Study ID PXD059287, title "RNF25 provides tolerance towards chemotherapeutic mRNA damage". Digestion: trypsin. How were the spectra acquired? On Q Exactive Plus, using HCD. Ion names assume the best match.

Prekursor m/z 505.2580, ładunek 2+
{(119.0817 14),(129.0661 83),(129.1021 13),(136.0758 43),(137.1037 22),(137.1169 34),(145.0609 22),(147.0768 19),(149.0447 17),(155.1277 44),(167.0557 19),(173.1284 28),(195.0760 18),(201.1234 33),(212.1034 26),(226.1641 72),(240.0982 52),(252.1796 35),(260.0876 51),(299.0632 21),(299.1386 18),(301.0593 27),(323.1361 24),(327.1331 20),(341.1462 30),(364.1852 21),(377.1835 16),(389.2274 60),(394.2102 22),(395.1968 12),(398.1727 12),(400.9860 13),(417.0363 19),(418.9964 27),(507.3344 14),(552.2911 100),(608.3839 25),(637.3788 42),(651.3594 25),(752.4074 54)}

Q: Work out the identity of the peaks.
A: y1 +K[Label:13C(6)15N(2)] (155.1277), y2 +A (226.1641), y3 +Y (389.2274), y4 +Y (552.2911), y5 +V (651.3594), y6 +T (752.4074), y1-H2O (137.1169), b2-H2O (240.0982), b3-H2O (341.1462), int(TVY) (364.1852), int(YYA) (398.1727), Y immonium (136.0758)

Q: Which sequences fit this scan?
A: EQTVYYAK[Label:13C(6)15N(2)]
Confidence: 0.99

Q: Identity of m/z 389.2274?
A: The identity of the m/z 389.2274 peak is y3: the last 3 residues (YAK), charge 1+.

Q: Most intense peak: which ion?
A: The peak at m/z 552.2911 is the ion y4, which here means the last 4 residues (YYAK), charge 1+.

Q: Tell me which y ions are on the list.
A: y1, y2, y3, y4, y5 and y6.

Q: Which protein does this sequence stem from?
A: Mitochondrial-processing peptidase subunit beta (PMPCB, O75439), residues 137 to 144.